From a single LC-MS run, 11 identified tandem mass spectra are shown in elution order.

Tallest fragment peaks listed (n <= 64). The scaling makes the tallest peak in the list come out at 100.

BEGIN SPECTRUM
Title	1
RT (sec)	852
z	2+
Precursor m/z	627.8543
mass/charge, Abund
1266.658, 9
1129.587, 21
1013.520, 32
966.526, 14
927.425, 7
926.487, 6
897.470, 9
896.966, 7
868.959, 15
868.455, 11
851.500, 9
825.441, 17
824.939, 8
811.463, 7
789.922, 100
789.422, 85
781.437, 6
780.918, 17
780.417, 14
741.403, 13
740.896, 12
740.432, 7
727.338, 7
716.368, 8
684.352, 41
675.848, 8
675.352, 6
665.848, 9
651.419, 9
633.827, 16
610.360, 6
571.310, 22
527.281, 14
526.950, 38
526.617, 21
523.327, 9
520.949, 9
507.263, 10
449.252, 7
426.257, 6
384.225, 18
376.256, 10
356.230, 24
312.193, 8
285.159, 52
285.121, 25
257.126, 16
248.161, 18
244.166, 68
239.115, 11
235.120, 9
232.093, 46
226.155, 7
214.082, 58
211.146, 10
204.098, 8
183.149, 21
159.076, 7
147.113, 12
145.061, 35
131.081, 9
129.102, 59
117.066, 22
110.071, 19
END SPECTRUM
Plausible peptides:
1) IKSDAHIMIAR [90%]
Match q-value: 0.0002
What each peak is: immonium H = 110.071; b3-NH3 = 312.193; y9++ = 507.263; y10++ = 571.310; y7 = 811.463; y8 = 926.487; y9 = 1013.520
Another precursor seems to contribute: SGSAPITHYDAEKFKTK/3 at m/z 627.32, with b2 = 145.061; y1 = 147.113; b3 = 232.093; y2 = 248.161; y3 = 376.256; y4 = 523.327; y5 = 651.419; y7 = 851.500; y8 = 966.526; y9 = 1129.587

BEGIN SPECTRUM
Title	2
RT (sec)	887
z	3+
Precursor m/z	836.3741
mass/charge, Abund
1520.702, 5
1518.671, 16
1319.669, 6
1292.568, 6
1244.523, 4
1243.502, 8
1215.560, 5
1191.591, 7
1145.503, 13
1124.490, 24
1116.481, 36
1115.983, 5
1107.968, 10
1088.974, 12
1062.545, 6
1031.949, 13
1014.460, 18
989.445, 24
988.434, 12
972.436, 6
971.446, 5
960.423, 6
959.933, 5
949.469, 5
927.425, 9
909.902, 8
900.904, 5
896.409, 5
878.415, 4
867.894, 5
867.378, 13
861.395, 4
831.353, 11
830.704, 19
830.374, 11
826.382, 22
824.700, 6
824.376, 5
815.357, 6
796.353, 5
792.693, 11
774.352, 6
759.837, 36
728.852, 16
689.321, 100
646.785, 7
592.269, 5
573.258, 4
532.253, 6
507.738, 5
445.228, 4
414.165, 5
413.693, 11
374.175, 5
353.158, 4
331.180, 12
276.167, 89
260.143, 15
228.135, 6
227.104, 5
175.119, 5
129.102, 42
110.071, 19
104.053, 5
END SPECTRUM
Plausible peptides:
1) MKANSGGQSQPEFMSTHPSNDTR [99%]
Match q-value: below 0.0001
What each peak is: immonium M = 104.053; immonium H = 110.071; y1 = 175.119; int(PE) = 227.104; b2 = 260.143; y2 = 276.167; b3 = 331.180; int(PEF) = 374.175; y7++ = 413.693; int(PSND) = 414.165; b4 = 445.228; y9++ = 507.738; b5 = 532.253; y10++ = 573.258; y5 = 592.269; y11++ = 646.785; y6 = 689.321; y13++ = 759.837; b8 = 774.352; y22+++ = 792.693; y14-NH3++ = 815.357; y7 = 826.382; p-H2O+++ = 830.374; p-NH3+++ = 830.704; b9 = 861.395; y15++ = 867.378; b17-H2O++ = 900.904; b17++ = 909.902; y8 = 927.425; y17++ = 959.933; b10-H2O = 971.446; b10-NH3 = 972.436; y18++ = 988.434; b10 = 989.445; y9 = 1014.460; y19++ = 1031.949; y20++ = 1088.974; b21-NH3++ = 1107.968; y21-NH3++ = 1115.983; b21++ = 1116.481; y21++ = 1124.490; y10 = 1145.503; b12 = 1215.560; y11 = 1292.568; y13 = 1518.671

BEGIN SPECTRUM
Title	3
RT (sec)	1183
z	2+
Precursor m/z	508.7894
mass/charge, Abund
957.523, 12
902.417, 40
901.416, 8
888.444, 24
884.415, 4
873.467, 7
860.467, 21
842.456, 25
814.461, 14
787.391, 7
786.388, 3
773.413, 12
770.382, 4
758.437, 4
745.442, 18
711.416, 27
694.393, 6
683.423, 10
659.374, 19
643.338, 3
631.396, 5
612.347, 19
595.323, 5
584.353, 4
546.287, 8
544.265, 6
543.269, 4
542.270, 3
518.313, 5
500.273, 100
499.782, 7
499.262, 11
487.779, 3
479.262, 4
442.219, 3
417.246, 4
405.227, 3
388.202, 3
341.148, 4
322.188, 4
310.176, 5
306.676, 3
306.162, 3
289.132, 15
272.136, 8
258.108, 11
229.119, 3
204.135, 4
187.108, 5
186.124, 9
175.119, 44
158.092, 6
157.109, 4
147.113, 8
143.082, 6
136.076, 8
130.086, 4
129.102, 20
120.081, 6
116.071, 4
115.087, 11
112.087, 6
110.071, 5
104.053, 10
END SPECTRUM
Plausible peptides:
1) RDNILVMR [99%]
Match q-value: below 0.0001
What each peak is: immonium M = 104.053; immonium R-NH3 = 112.087; y1-H2O = 157.109; y1-NH3 = 158.092; y1 = 175.119; b2 = 272.136; y2-NH3 = 289.132; y2 = 306.162; b5++ = 306.676; y3-NH3 = 388.202; y3 = 405.227; b4 = 499.262; p-H2O++ = 499.782; p-NH3++ = 500.273; y4 = 518.313; a5 = 584.353; b5-NH3 = 595.323; b5 = 612.347; y5 = 631.396; a6 = 683.423; b6-NH3 = 694.393; b6 = 711.416; y6 = 745.442; a7 = 814.461; b7 = 842.456; y7 = 860.467

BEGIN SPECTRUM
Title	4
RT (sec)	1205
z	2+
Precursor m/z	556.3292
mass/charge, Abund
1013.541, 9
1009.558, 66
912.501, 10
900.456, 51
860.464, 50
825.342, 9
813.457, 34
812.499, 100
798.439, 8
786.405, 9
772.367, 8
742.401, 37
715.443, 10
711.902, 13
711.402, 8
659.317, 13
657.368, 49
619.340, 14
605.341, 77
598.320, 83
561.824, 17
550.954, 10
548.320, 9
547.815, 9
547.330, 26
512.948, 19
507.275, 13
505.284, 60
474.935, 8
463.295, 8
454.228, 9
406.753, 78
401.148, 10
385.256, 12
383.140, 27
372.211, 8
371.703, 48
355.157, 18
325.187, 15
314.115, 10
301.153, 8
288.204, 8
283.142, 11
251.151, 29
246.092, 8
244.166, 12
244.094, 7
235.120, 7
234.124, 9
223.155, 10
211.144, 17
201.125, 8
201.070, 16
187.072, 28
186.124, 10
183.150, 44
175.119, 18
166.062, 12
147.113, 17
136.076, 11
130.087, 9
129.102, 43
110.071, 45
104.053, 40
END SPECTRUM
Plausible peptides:
1) EGLPADRIIK [90%]
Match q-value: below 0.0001
What each peak is: y1-H2O = 129.102; y1-NH3 = 130.087; y1 = 147.113; b2 = 187.072; y7++ = 406.753; y8++ = 463.295; p-NH3++ = 547.815; p-NH3++ iso1 = 548.320; y6 = 715.443; y7 = 812.499

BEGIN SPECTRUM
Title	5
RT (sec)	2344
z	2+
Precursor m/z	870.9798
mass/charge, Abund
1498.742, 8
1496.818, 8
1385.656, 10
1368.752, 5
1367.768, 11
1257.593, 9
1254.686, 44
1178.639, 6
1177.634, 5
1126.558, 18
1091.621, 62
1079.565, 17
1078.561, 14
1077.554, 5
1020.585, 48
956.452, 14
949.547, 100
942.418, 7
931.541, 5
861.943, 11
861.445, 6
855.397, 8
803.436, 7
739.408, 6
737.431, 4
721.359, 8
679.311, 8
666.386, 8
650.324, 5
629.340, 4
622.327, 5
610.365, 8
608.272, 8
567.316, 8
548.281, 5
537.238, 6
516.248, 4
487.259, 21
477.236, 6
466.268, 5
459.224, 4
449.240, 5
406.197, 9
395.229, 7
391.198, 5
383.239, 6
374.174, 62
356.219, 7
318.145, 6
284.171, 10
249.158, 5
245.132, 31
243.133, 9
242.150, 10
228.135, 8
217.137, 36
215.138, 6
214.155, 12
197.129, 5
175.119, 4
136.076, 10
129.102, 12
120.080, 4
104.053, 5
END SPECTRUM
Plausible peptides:
1) MIELYAAPLENLVHK [90%]
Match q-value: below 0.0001
What each peak is: immonium M = 104.053; y1-H2O = 129.102; immonium Y = 136.076; int(IE-CO) = 215.138; a2 = 217.137; int(NL) = 228.135; int(IE) = 243.133; b2 = 245.132; y2 = 284.171; int(IEL) = 356.219; b3 = 374.174; y3 = 383.239; int(ELY) = 406.197; y8-H2O++ = 466.268; int(ELYA) = 477.236; b4 = 487.259; int(PLENL) = 567.316; y5 = 610.365; a5 = 622.327; b5 = 650.324; int(PLENLV) = 666.386; b6 = 721.359; y6 = 739.408; y8-H2O = 931.541; y8 = 949.547; y9 = 1020.585; y10 = 1091.621; y11 = 1254.686; y12 = 1367.768; y13 = 1496.818

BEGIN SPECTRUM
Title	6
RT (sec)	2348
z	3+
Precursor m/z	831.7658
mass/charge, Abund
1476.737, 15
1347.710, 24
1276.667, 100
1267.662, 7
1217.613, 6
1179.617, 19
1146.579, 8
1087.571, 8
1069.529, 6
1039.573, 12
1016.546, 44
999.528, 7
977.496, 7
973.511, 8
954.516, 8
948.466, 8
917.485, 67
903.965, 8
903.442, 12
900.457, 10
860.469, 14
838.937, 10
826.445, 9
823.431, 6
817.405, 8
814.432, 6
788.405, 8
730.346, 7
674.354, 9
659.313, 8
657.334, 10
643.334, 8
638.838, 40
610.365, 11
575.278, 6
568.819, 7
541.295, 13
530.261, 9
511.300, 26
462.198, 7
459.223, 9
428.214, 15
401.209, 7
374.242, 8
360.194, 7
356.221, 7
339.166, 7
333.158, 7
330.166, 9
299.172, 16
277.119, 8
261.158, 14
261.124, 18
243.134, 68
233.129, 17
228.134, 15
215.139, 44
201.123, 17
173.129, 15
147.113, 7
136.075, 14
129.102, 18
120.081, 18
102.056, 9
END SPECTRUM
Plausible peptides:
1) LEINAFETVEAPYVGSYVHINK [99%]
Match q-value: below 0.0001
What each peak is: immonium E = 102.056; immonium F = 120.081; y1-H2O = 129.102; immonium Y = 136.075; y1 = 147.113; int(TV-CO) = 173.129; int(TV) = 201.123; a2 = 215.139; int(IN) = 228.134; int(PY-CO) = 233.129; b2 = 243.134; int(PY) = 261.124; y2 = 261.158; int(FE) = 277.119; int(INA) = 299.172; int(ETV) = 330.166; int(NAF) = 333.158; b3 = 356.221; int(PYV) = 360.194; y3 = 374.242; int(EINA) = 428.214; int(NAFE) = 462.198; y4 = 511.300; b5 = 541.295; y5 = 610.365; y11++ = 638.838; y12++ = 674.354; y14++ = 788.405; b7 = 817.405; y15++ = 838.937; y7 = 860.469; b8-H2O = 900.457; y16++ = 903.442; y8 = 917.485; b9-H2O = 999.528; y9 = 1016.546; y19++ = 1069.529; b10 = 1146.579; y10 = 1179.617; b11 = 1217.613; y11 = 1276.667; y12 = 1347.710; y13 = 1476.737

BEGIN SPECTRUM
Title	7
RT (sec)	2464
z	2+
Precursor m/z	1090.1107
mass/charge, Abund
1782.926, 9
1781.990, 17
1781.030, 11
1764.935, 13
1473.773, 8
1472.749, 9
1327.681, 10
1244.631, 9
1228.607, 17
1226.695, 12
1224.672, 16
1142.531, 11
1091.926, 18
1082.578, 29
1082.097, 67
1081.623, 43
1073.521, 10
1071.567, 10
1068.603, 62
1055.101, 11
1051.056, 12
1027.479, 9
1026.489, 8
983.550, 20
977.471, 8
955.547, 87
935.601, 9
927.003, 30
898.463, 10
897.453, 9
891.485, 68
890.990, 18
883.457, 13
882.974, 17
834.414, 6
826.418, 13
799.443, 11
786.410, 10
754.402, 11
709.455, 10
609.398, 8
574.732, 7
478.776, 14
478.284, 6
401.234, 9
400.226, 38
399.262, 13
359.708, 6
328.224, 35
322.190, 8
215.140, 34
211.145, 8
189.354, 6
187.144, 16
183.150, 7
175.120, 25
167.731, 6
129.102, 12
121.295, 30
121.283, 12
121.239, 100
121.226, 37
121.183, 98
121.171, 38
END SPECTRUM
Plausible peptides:
1) TLIAPIVQVC[+71.0371]DAISGARPGAR [90%]
What each peak is: y1 = 175.120; a2 = 187.144; b2 = 215.140; b3 = 328.224; b4 = 399.262; y4 = 400.226; y10++ = 478.284; b6 = 609.398; y8-NH3 = 754.402; y17++ = 890.990; b9 = 935.601; y10 = 955.547; b11 = 1224.672; y12 = 1244.631

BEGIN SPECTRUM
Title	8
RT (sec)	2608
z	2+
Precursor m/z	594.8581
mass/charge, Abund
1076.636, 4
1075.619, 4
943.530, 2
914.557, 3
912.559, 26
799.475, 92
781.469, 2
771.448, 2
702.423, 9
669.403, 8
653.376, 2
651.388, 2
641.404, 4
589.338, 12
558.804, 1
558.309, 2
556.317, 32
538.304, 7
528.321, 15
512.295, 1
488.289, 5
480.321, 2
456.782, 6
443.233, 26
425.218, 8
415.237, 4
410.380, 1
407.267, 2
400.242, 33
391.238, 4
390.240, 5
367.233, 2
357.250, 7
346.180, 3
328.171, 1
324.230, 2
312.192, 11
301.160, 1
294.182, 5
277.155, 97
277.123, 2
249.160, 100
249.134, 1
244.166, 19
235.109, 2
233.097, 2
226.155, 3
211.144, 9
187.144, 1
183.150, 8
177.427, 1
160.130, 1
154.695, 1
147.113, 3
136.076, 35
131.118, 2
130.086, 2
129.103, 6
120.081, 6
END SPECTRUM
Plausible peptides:
1) LYLPLTMLPK [99%]
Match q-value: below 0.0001
What each peak is: y1-H2O = 129.103; y1-NH3 = 130.086; immonium Y = 136.076; y1 = 147.113; int(LP-CO) = 183.150; int(LP) = 211.144; y2-H2O = 226.155; int(TM) = 233.097; y2 = 244.166; a2 = 249.160; b2 = 277.155; int(PLT-H2O) = 294.182; int(PLT) = 312.192; int(LPL) = 324.230; int(LTM-H2O) = 328.171; int(LTM) = 346.180; y3 = 357.250; b3 = 390.240; y7-H2O++ = 391.238; y7++ = 400.242; int(PLTM) = 443.233; y8++ = 456.782; y4 = 488.289; int(PLTML) = 556.317; y5 = 589.338; y6 = 702.423; y7-H2O = 781.469; y7 = 799.475; y8 = 912.559; y9 = 1075.619

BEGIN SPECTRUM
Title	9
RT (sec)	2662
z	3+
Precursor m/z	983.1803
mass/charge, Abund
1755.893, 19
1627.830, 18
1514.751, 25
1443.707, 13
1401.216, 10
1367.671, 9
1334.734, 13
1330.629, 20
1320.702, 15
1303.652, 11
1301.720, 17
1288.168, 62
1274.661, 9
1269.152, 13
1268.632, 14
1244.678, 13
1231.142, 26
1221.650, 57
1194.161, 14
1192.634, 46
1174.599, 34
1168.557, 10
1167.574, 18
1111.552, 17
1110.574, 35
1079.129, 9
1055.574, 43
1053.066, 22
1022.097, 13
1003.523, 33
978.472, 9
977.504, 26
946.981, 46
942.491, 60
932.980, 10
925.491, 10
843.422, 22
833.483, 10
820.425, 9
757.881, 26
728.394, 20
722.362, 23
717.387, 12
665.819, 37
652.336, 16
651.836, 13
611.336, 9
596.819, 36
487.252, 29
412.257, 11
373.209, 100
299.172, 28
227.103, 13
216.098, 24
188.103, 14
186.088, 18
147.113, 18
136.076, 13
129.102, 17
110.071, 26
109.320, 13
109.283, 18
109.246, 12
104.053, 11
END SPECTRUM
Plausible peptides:
1) ANILPDREEEYLAIQHIVDQINPEK [99%]
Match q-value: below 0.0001
What each peak is: immonium H = 110.071; y1-H2O = 129.102; immonium Y = 136.076; y1 = 147.113; b2 = 186.088; int(PE) = 227.103; b3 = 299.172; y3 = 373.209; b4 = 412.257; y4 = 487.252; y10++ = 596.819; y11-NH3++ = 652.336; b11++ = 665.819; y12++ = 717.387; b12++ = 722.362; y6 = 728.394; b13++ = 757.881; y7 = 843.422; y8 = 942.491; b16++ = 946.981; p-NH3+++ = 977.504; b17++ = 1003.523; b18++ = 1053.066; y9 = 1055.574; b19++ = 1110.574; b10 = 1167.574; b20++ = 1174.599; y10 = 1192.634; b21++ = 1231.142; y21++ = 1268.632; b22++ = 1288.168; y11 = 1320.702; b11 = 1330.629; b24++ = 1401.216; b12 = 1443.707; b13 = 1514.751; b14 = 1627.830; b15 = 1755.893

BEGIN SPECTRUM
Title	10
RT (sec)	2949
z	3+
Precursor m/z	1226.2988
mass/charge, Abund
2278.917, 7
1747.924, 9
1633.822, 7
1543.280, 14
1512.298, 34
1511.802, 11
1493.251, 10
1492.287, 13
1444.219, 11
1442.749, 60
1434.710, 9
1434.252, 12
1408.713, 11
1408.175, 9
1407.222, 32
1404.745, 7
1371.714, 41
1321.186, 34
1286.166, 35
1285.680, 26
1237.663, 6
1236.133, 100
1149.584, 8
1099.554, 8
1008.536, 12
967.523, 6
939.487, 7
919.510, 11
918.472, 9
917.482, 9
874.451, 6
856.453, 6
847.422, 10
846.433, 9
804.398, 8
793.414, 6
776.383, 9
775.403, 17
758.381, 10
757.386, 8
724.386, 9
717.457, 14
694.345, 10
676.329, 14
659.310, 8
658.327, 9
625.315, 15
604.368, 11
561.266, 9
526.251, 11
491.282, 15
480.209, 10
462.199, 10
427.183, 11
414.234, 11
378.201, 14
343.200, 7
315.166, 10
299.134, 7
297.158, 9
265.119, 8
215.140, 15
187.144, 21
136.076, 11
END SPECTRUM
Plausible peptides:
1) TIYTNTVAATAVPAEEVVVNNDEEKVSDLLSSIGK [90%]
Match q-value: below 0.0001
What each peak is: immonium Y = 136.076; a2 = 187.144; b2 = 215.140; int(YT) = 265.119; int(NTV-H2O) = 297.158; int(NTV) = 315.166; int(TVAA) = 343.200; b3 = 378.201; int(PAEE) = 427.183; int(YTNT) = 480.209; y5 = 491.282; int(PAEEV) = 526.251; y6 = 604.368; b6-H2O = 676.329; b6 = 694.345; y7 = 717.457; b7-H2O = 775.403; b7-NH3 = 776.383; b7 = 793.414; b8-H2O = 846.433; b8-NH3 = 847.422; y16++ = 874.451; b9-H2O = 917.482; b9-NH3 = 918.472; y9 = 919.510; y23++ = 1236.133; y24++ = 1285.680; y25++ = 1321.186; y26++ = 1371.714; y13 = 1404.745; y27++ = 1407.222; y28-NH3++ = 1434.252; y28++ = 1442.749; y29++ = 1492.287; y15 = 1633.822

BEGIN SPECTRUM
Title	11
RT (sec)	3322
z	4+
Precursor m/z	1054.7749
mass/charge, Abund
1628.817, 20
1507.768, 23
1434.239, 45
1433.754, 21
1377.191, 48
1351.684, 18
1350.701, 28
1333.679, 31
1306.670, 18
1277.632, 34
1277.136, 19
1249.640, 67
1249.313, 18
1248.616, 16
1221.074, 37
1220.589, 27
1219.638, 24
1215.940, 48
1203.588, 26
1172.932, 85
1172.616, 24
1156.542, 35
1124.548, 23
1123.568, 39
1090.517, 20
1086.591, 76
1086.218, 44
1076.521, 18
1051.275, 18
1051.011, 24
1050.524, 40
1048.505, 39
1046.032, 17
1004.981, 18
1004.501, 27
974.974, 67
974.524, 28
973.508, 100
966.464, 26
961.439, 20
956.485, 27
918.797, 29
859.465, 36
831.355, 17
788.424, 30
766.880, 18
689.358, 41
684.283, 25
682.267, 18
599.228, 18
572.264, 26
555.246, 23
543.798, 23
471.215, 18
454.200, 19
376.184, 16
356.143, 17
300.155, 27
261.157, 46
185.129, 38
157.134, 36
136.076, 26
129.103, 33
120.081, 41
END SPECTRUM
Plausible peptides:
1) LADGNTEFLNQFISIIKSEFPEENETYINAVNAKDNK [99%]
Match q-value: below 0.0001
What each peak is: immonium F = 120.081; y1-H2O = 129.103; immonium Y = 136.076; a2 = 157.134; b2 = 185.129; y2 = 261.157; b3 = 300.155; y3 = 376.184; b5-NH3 = 454.200; b5 = 471.215; y10++ = 543.798; b6-NH3 = 555.246; b6 = 572.264; int(PEENE) = 599.228; b7-NH3 = 684.283; y6 = 689.358; y7 = 788.424; b8-NH3 = 831.355; y8 = 859.465; y9-NH3 = 956.485; y17-NH3++ = 966.464; y9 = 973.508; y17++ = 974.974; y18++ = 1048.505; p-NH3++++ = 1050.524; y10 = 1086.591; y29+++ = 1123.568; y20++ = 1156.542; y30+++ = 1172.616; y21++ = 1220.589; y32+++ = 1249.313; y11 = 1249.640; y22++ = 1277.136; y22++ iso1 = 1277.632; y23++ = 1333.679; y12 = 1350.701; y24++ = 1377.191; y25++ = 1433.754

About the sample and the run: Species in the dataset: Cellulophaga lytica and Pseudosulfitobacter pseudonitzschiae. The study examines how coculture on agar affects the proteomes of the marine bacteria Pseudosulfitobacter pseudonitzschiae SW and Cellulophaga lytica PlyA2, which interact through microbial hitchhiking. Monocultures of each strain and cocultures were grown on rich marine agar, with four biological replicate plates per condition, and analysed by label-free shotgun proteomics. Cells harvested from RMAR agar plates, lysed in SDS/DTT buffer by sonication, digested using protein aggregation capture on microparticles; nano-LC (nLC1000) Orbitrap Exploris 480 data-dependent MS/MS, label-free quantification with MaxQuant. Conditions of this sample: material: cells from agar colonies; medium: RMAR agar (1.2% agar). Digest: trypsin. How were the spectra acquired? On Orbitrap Exploris 480, using HCD.